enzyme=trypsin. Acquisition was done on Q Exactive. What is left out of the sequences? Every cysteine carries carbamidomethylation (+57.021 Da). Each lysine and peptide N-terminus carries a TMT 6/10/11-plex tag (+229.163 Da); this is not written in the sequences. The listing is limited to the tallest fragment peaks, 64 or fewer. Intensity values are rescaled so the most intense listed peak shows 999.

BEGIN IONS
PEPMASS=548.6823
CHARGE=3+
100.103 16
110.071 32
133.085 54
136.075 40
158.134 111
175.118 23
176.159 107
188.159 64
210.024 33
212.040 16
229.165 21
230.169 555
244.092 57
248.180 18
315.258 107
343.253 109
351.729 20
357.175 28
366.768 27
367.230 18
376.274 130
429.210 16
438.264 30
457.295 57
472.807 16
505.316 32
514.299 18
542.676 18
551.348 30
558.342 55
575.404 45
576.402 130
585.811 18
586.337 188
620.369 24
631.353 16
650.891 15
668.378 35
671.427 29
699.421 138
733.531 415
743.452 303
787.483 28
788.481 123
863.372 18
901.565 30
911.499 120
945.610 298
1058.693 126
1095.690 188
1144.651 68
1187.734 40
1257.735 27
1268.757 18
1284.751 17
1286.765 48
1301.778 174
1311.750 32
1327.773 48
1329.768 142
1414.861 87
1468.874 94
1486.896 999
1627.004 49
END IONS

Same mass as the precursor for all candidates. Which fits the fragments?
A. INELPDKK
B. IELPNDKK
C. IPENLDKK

Option A, INELPDKK.

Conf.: almost certain
Peak identities: 376.274 -> y1, 733.531 -> y2, 945.610 -> y4, 1058.693 -> y5, 1187.734 -> y6, 1301.778 -> y7, 343.253 -> b1, 457.295 -> b2, 586.337 -> b3, 699.421 -> b4, 911.499 -> b6, 1268.757 -> b7, 1284.751 -> y7-NH3, 315.258 -> a1, 558.342 -> a3, 671.427 -> a4, 542.676 -> parent-H2O+++, 357.175 -> NEL internal, 230.169 -> tag ion